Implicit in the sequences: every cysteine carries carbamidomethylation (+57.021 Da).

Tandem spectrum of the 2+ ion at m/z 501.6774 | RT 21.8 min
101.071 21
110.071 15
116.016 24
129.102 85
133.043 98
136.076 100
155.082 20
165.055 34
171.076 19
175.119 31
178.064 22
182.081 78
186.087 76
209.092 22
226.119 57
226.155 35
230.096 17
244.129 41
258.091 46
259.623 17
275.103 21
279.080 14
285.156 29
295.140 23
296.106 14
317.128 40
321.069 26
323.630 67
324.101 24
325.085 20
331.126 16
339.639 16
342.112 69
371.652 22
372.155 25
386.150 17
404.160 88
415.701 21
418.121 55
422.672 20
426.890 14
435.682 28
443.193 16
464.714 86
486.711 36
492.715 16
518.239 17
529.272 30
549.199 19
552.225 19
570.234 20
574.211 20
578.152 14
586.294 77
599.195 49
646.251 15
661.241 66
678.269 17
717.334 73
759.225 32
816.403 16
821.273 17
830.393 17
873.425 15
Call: DKCPCCY
Reliability: medium
Neutral mass: 1001.340 Da
Matched peaks:
- 133.043: immonium C(cam)
- 136.076: immonium Y
- 182.081: y1
- 226.119: b2-H2O
- 244.129: b2
- 324.101: y2-H2O
- 331.126: b5(2+)
- 342.112: y2
- 386.150: b3-H2O
- 404.160: b3
- 418.121: CPC internal
- 578.152: CPCC internal
- 599.195: y4
- 661.241: b5
- 759.225: y5
- 821.273: b6

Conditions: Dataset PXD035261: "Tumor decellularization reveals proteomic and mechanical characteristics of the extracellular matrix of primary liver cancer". This one is from Homo sapiens. Protein cleavage by trypsin. MS2 spectra: HCD, acquired on Orbitrap Fusion Lumos.